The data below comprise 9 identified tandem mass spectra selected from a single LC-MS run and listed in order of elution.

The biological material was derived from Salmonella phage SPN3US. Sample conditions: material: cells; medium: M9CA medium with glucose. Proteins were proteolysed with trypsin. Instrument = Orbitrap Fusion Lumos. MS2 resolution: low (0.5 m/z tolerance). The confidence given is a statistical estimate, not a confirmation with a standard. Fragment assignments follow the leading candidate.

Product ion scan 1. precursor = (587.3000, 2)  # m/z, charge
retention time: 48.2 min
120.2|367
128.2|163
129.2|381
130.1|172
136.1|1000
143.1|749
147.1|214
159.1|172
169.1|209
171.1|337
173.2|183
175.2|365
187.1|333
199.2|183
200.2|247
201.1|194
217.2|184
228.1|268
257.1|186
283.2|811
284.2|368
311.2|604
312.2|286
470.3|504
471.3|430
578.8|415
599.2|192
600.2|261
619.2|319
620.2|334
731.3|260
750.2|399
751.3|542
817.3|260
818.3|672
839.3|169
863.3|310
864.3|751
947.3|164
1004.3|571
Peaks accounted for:
ion	m/z
y(1)+	175.2
y(4)+	470.3
y(5)+	599.2
y(7)+	817.3
b(2)+	171.1
b(3)+	228.1
y(2)-NH3+	257.1
a(2)+	143.1
a(3)+	200.2
Suggested sequence: GLGESMEPVVR - 0.99
Calculated mass: 1172.5860 Da

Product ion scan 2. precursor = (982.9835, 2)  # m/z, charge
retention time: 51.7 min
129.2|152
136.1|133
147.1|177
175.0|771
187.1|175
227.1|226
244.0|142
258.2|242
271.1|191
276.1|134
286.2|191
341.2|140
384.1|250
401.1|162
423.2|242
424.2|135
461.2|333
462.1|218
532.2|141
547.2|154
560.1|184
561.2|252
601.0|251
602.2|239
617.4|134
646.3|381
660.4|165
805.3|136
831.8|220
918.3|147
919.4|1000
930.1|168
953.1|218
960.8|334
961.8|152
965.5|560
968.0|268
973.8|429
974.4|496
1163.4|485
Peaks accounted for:
ion	m/z
y(1)+	175.0
y(5)+	547.2
y(10)+	1163.4
y(14)++	831.8
y(2)-NH3+	271.1
y(3)-H2O+	401.1
b(3)-NH3+	286.2
y(6)+ or b(6)+	646.3
y(11)++ or b(11)++	660.4
precursor-H2O++	973.8
imm(Y)	136.1
Suggested sequence: SNTSQQRPYQEVGAMIR - 0.90
Calculated mass: 1963.9534 Da

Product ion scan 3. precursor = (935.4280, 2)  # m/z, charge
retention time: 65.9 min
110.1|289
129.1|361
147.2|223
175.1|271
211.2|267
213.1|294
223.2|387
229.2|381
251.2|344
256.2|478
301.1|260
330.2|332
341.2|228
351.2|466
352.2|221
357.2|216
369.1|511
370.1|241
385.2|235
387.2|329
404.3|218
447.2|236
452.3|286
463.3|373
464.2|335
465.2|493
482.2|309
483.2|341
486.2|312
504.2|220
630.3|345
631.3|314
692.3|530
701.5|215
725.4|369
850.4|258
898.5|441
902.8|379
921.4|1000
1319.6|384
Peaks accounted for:
ion	m/z
y(1)+	147.2
y(3)+	301.1
y(8)+	898.5
b(4)+	483.2
b(11)+	1319.6
y(1)-H2O+	129.1
b(4)-H2O+	465.2
b(6)-H2O+	725.4
a(2)+	251.2
imm(H)	110.1
Suggested sequence: YDM(ox)GLFNDPYSHLGPK - 0.90
Calculated mass: 1868.8403 Da

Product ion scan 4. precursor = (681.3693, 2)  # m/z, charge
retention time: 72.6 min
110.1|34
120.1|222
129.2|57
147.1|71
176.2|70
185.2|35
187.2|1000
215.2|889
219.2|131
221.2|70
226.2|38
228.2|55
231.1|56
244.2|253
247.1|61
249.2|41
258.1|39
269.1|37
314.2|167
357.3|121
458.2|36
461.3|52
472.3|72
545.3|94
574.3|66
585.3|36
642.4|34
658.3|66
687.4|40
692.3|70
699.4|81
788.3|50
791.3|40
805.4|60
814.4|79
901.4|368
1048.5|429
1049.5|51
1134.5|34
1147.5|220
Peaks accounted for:
ion	m/z
y(1)+	147.1
y(2)+	244.2
y(3)+	357.3
y(4)+	472.3
y(5)+	585.3
y(6)+	699.4
y(7)+	814.4
y(8)+	901.4
y(9)+	1048.5
y(10)+	1147.5
y(10)++	574.3
b(2)+	215.2
b(3)+	314.2
b(4)+	461.3
y(1)-H2O+	129.2
y(2)-H2O+	226.2
a(2)+	187.2
imm(F)	120.1
y(9)+ iso1	1049.5
Suggested sequence: TLVFSDNLDLPK - 0.99
Calculated mass: 1360.7238 Da

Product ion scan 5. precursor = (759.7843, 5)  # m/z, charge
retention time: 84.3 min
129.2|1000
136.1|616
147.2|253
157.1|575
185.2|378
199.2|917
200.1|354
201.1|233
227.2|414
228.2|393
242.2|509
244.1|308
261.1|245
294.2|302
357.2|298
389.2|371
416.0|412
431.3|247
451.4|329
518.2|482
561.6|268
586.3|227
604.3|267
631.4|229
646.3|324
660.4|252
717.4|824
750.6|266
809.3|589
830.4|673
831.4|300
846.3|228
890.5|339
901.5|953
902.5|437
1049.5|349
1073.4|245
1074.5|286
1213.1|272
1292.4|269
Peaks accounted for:
ion	m/z
y(1)+	147.2
y(2)+	294.2
y(3)+	431.3
y(4)+	518.2
y(5)+	631.4
y(9)+	1073.4
y(15)++	890.5
y(20)++	1213.1
y(20)+++	809.3
b(6)+	604.3
b(7)+	717.4
b(9)+	901.5
b(9)++	451.4
b(6)-H2O+	586.3
b(8)++ or y(7)++	416.0
y(7)+ or b(8)+	830.4
y(21)-H2O+++ or y(21)-NH3+++	846.3
y(18)-NH3++ or y(18)-H2O++	1074.5
imm(Y)	136.1
b(9)+ iso1	902.5
Suggested sequence: KTSSLSILAIAGVEPYQEKPGEEYMNEAQLSHFK - 0.90
Calculated mass: 3793.8873 Da

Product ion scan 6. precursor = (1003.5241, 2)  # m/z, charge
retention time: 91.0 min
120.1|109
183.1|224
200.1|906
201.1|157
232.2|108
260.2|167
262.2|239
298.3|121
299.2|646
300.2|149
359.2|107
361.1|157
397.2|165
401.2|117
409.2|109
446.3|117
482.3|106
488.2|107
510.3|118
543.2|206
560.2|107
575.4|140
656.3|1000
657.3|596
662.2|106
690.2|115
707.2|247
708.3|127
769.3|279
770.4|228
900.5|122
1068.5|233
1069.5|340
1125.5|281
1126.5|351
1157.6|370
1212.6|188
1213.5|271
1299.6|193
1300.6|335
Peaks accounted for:
ion	m/z
y(2)+	260.2
y(3)+	359.2
y(4)+	488.2
y(6)+	656.3
y(7)+	769.3
y(8)+	900.5
y(10)+	1068.5
y(11)+	1125.5
y(12)+	1212.6
y(13)+	1299.6
b(2)+	200.1
b(3)+	299.2
b(4)+	446.3
b(5)+	560.2
b(6)+	707.2
b(2)-NH3+	183.1
b(5)-NH3+	543.2
b(6)-NH3+	690.2
imm(F)	120.1
b(6)+ iso1	708.3
Suggested sequence: AQVFNFSSGPAMLPAEVLK - 0.99
Calculated mass: 2005.0343 Da

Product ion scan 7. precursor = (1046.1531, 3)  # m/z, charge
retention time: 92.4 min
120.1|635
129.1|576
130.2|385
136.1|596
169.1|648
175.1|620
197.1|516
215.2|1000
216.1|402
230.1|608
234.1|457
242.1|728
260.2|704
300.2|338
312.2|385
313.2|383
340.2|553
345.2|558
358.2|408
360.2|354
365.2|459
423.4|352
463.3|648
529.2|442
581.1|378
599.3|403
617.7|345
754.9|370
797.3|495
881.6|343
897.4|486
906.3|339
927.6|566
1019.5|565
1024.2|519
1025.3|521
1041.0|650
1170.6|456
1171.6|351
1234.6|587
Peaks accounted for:
ion	m/z
y(2)+	234.1
y(4)+	463.3
y(7)++	423.4
b(3)+	358.2
y(1)-H2O+	129.1
a(2)+	215.2
imm(F)	120.1
Suggested sequence: EIDFGNTHLAETAEM(ox)GEDEADRILTQSK - 0.90
Calculated mass: 3135.4303 Da

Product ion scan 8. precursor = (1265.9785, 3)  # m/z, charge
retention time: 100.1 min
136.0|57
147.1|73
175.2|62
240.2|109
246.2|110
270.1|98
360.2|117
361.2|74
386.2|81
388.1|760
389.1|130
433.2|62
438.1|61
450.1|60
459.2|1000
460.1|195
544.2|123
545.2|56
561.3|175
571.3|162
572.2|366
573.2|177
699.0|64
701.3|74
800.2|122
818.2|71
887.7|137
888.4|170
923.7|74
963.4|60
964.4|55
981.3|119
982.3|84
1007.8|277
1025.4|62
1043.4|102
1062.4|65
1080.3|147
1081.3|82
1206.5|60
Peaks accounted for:
ion	m/z
y(1)+	147.1
y(2)+	246.2
y(5)+	571.3
y(10)+	1043.4
y(11)+	1206.5
y(18)++	923.7
y(20)++	1007.8
b(3)+	388.1
b(4)+	459.2
b(5)+	572.2
b(7)+	800.2
y(10)-H2O+	1025.4
a(3)+	360.2
a(5)+	544.2
y(26)+++ or y(17)++	887.7
imm(Y)	136.0
b(3)+ iso1	389.1
b(4)+ iso1	460.1
b(5)+ iso1	573.2
Suggested sequence: (pyro)-QYIAIMPGDYQGTVYVPAAPGSLTLYGTGEKPIDVK - 0.90
Calculated mass: 3794.9117 Da

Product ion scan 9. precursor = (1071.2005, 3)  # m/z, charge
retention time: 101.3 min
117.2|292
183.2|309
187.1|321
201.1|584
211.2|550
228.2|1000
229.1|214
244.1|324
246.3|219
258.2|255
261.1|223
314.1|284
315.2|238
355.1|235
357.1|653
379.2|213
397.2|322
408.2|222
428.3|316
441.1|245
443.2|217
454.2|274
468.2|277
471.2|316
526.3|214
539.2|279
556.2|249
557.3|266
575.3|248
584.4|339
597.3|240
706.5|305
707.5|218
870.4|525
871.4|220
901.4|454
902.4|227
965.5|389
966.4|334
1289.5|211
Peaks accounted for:
ion	m/z
y(2)+	261.1
y(3)+	408.2
y(8)+	965.5
b(2)+	228.2
b(3)+	357.1
b(4)+	471.2
b(5)+	584.4
y(2)-NH3+	244.1
b(4)-NH3+	454.2
a(4)+	443.2
a(5)+	556.2
Suggested sequence: VQENIEAVNTVLEEIDAHEIPTLM(ox)VM(ox)NK - 0.90
Calculated mass: 3210.5788 Da